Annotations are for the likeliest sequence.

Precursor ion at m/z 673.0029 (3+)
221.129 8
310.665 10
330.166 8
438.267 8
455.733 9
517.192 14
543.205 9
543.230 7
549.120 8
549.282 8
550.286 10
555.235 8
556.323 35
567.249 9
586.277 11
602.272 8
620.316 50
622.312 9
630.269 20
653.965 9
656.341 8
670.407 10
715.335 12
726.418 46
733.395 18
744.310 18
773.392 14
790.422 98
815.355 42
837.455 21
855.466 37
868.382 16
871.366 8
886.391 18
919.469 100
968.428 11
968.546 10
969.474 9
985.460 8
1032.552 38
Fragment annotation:
mz,ion
549.282,y4
620.316,y5
310.665,y5++
733.395,y6
790.422,y7
919.469,y8
1032.552,y9
517.192,b6
630.269,b7
744.310,b8
815.355,b9
886.391,b10
985.460,b11
556.323,y5-CH4SO
773.392,y7-NH3
855.466,y8-CH4SO
868.382,b10-H2O
968.428,b11-NH3
330.166,int TDI
First choice: DGGATDINAAVLEGIAM(+15.99)LNR
Conf.: very strong, 99%
Also possible: nothing close
Molecular formula: C83H141N25O31S | Explained intensity: 71% | Cleavages seen: 11 of 19 | Source protein: Inter-alpha-trypsin inhibitor heavy chain H3 isoform X1 (LOC106583443, A0A1S3P657)

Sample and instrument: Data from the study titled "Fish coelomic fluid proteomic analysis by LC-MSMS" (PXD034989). Proteins were digested with trypsin. Source instrument: timsTOF Pro.